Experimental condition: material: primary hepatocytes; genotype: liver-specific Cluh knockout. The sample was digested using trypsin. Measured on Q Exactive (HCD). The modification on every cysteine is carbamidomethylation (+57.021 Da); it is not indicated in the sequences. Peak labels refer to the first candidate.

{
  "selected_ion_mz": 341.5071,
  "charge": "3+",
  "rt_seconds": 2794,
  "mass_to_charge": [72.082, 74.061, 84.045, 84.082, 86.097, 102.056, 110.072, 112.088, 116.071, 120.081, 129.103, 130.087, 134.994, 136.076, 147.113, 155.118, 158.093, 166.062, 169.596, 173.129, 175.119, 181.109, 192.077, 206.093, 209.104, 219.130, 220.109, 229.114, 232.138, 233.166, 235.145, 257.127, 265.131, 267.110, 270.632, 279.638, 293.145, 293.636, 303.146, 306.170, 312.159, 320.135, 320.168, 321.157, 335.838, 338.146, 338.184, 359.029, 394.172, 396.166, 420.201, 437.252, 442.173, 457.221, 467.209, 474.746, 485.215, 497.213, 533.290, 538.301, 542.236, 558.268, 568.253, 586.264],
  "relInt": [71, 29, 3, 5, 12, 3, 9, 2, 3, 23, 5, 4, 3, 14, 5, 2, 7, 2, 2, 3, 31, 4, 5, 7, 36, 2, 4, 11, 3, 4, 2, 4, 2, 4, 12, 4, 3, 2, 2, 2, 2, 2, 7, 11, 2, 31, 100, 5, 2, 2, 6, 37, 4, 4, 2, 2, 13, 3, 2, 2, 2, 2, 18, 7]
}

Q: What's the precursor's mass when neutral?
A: 1021.499 Da, found by subtracting 1.00728 from the m/z and multiplying the difference by 3.

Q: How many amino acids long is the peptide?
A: 8 residues in total.

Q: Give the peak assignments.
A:
175.119: y1
338.184: y2
169.596: y2++
437.252: y3
219.130: y3++
538.301: y4
209.104: b2
338.146: b3
485.215: b4
586.264: b5
293.636: b5++
158.093: y1-NH3
321.157: y2-NH3
320.135: b3-H2O
467.209: b4-H2O
568.253: b5-H2O
181.109: a2
457.221: a4
558.268: a5
267.110: internal HE
72.082: imm. V
74.061: imm. T
84.045: imm. E-H2O
102.056: imm. E
110.072: imm. H
112.088: imm. R-NH3
120.081: imm. F
136.076: imm. Y

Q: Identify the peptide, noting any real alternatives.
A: AHEFTVYR
Conf.: 0.99